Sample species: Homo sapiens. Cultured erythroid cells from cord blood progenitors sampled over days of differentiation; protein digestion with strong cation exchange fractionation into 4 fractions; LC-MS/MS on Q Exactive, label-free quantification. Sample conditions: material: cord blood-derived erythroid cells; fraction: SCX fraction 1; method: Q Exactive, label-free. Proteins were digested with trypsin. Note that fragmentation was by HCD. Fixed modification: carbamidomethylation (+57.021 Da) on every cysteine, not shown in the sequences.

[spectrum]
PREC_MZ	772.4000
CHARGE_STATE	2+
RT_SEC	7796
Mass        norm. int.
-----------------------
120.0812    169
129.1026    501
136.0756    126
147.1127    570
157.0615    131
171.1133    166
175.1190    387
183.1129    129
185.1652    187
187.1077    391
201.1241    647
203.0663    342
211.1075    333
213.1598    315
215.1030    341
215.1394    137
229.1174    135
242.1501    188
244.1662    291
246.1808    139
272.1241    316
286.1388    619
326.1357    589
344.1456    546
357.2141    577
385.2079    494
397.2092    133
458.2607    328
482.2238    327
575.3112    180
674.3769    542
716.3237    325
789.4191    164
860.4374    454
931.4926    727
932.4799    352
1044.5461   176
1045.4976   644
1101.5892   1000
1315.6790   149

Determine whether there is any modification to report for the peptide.
Yes, namely deamidation on Q14.

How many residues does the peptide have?
The peptide has 15 residues.

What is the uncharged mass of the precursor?
The m/z less the proton mass (1.00728), all multiplied by 2, is 1542.785 Da.

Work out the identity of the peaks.
1101.5892 (y(11)+) | 931.4926 (y(9)+) | 201.1241 (a(2)+) | 286.1388 (internal-ADV) | 326.1357 (b(3)-H2O+) | 344.1456 (b(3)+) | 674.3769 (y(6)+) | 385.2079 (internal-DVGL) | 860.4374 (y(8)+) | 187.1077 (internal-VD-CO) | 175.1190 (y(1)+) | 215.1030 (internal-VD) | 211.1075 (b(2)-H2O+) | 482.2238 (b(5)-H2O+) | 272.1241 (internal-DVG) | 242.1501 (internal-GLA) | 575.3112 (y(5)+) | 171.1133 (internal-GL) | 789.4191 (y(7)+) | 1315.6790 (y(13)+) | 215.1394 (internal-TL) | 229.1174 (b(2)+)

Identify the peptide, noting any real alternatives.
  EVDVGLAADVGTLQ(deam)R (99%)

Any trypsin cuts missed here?
None.

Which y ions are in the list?
y1, y5, y6, y7, y8, y9, y11 and y13.